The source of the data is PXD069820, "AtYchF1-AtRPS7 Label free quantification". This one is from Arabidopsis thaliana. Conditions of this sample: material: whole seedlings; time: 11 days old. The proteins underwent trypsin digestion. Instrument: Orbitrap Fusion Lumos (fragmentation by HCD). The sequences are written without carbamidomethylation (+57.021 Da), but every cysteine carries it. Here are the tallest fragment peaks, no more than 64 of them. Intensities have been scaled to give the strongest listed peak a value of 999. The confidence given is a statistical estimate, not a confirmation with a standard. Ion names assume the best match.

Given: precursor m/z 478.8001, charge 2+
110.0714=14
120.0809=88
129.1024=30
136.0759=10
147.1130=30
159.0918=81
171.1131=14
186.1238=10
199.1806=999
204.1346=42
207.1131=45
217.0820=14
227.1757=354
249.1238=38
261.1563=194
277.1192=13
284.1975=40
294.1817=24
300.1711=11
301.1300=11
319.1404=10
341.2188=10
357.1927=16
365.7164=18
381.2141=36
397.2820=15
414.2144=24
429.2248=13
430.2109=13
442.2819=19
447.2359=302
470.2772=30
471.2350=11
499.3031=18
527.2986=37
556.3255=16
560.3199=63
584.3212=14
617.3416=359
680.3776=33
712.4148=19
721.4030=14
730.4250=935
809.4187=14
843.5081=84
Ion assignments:
m/z 147.1130: y1
m/z 204.1346: y2
m/z 261.1563: y3
m/z 447.2359: y4
m/z 560.3199: y5
m/z 617.3416: y6
m/z 730.4250: y7
m/z 365.7164: y7 2+
m/z 843.5081: y8
m/z 227.1757: b2
m/z 397.2820: b4
m/z 129.1024: y1-H2O
m/z 186.1238: y2-H2O
m/z 429.2248: y4-H2O
m/z 430.2109: y4-NH3
m/z 199.1806: a2
m/z 171.1131: int(LG)
m/z 284.1975: int(ILG)
m/z 300.1711: int(IW)
m/z 301.1300: int(WGG)
m/z 357.1927: int(GIW)
m/z 414.2144: int(GIWG)
m/z 470.2772: int(LGIW)
m/z 159.0918: imm(W)
Leading candidate: LILGIWGGK
ID confidence: 99%
Elemental formula: C47H77N11O10
Theoretical neutral mass: 955.5855 Da
Error: +0.2 ppm
Explained intensity: 88%
Bond coverage: 8 of 8
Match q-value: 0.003
Precursor neutral mass: 955.586 Da
Peptide ends: one end was not made by the enzyme